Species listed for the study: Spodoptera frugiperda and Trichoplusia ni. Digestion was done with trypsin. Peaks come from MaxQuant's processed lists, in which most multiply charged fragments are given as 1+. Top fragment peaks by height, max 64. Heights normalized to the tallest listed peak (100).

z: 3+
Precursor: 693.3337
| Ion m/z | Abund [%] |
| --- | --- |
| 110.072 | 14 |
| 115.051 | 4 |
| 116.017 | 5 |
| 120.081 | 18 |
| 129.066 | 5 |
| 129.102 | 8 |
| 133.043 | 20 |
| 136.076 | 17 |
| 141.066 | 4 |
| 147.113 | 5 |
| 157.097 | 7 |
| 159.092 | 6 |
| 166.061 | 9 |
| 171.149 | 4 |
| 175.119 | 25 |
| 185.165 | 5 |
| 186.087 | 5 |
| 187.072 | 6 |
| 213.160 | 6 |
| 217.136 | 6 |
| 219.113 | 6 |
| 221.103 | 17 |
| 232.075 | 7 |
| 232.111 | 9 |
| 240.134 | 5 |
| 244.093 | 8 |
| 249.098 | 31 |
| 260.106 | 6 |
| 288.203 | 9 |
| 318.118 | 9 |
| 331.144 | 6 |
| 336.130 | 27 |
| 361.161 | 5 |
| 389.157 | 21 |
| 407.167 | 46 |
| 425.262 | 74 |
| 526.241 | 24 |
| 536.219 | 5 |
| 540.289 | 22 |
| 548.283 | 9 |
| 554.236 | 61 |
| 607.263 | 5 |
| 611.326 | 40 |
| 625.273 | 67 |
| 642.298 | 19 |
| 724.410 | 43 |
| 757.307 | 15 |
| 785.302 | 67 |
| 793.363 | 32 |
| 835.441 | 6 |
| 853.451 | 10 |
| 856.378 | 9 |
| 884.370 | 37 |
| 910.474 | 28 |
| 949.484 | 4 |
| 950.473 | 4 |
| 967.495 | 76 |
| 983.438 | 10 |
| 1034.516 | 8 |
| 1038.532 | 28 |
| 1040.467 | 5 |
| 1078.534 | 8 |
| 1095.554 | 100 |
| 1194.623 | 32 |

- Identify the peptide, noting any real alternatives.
  #1 [Gln->pyro-Glu]-QHSAFAC[Carbamidomethyl]VVGAGGELADHLR, 99%

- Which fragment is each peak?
  - y(1) +R, 175.119
- y(2) +L, 288.203
- y(3) +H, 425.262
- y(4) +D, 540.289
- y(5) +A, 611.326
- y(6) +L, 724.410
- y(7) +E, 853.451
- y(8) +G, 910.474
- y(9) +G, 967.495
- y(10) +A, 1038.532
- y(11) +G, 1095.554
- y(11)²⁺, 548.283
- y(12) +V, 1194.623
- b(2) +[Gln->pyro-Glu]-QH, 249.098
- b(3) +S, 336.130
- b(4) +A, 407.167
- b(5) +F, 554.236
- b(6) +A, 625.273
- b(7) +C[Carbamidomethyl], 785.302
- b(8) +V, 884.370
- b(9) +V, 983.438
- b(10) +G, 1040.467
- y(7)-H2O, 835.441
- y(9)-H2O, 949.484
- y(9)-NH3, 950.473
- y(11)-NH3, 1078.534
- b(3)-H2O, 318.118
- b(4)-H2O, 389.157
- b(6)-H2O, 607.263
- a(2), 221.103
- a(5), 526.241
- a(7), 757.307
- a(8), 856.378
- internal GG, 115.051
- internal GA, 129.066
- internal VG-CO, 129.102
- internal VG, 157.097
- internal GAG, 186.087
- internal GE, 187.072
- internal AF, 219.113
- internal AC[Carbamidomethyl], 232.075
- internal C[Carbamidomethyl]V-CO, 232.111
- internal GGE, 244.093
- internal C[Carbamidomethyl]V, 260.106
- internal AC[Carbamidomethyl]V, 331.144
- imm. H, 110.072
- imm. F, 120.081
- imm. C(cam), 133.043

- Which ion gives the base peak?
  The m/z 1095.554 peak is y(11), meaning the last 11 residues (GAGGELADHLR), charge 1+.

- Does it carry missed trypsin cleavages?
  Missed sites: 0.

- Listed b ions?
  b2, b3, b4, b5, b6, b7, b8, b9 and b10.

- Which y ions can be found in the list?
  y1, y2, y3, y4, y5, y6, y7, y8, y9, y10, y11 and y12.